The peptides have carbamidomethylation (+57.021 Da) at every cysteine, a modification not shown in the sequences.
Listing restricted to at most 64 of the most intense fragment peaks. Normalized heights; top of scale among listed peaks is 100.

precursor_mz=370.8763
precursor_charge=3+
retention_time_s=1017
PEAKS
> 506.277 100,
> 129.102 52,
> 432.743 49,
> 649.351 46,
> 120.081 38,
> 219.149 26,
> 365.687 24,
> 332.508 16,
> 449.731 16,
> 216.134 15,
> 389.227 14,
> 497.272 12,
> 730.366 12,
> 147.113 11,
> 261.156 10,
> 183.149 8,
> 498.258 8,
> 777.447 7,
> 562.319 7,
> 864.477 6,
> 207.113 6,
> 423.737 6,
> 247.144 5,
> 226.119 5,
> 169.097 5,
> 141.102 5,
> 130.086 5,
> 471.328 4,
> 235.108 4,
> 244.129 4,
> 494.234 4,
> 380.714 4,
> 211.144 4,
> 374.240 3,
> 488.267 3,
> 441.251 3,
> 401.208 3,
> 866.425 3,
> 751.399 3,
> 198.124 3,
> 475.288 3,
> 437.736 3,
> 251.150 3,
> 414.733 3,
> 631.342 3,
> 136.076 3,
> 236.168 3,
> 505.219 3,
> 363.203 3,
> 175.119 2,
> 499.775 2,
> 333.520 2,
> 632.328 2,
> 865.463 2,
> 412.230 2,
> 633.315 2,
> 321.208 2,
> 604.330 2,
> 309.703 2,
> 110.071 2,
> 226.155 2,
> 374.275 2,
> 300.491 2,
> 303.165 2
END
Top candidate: VFSKSSTLNK (confidence 99%)
Mods: none
Elemental formula: C49H83N13O16
Theoretical neutral mass: 1109.6081 Da
Precursor mass error: -0.9 ppm
Bond coverage: 9 of 9
Neutral mass: 1109.607 Da
Stretches of unproven order: none
Fragment ions: F immonium 120.081, y(1)-18 129.102, y(1)-17 130.086, y(1) 147.113, SK-18 internal 198.124, FS-28 internal 207.113, SK internal 216.134, a(2) 219.149, FS internal 235.108, y(2)-17 244.129, b(2) 247.144, y(2) 261.156, SKS internal 303.165, FSK internal 363.203, y(3) 374.240, y(7)-17^2 380.714, y(7)^2 389.227, y(8)-18^2 423.737, y(8)^2 432.743, y(4) 475.288, y(9)-18^2 497.272, y(9)^2 506.277, y(5) 562.319, y(6)-18 631.342, y(6)-17 632.328, y(6) 649.351, y(7) 777.447, y(8) 864.477

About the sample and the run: Experimental condition: run type: standard. Method used for fragmentation: HCD. Material: synthetic peptides.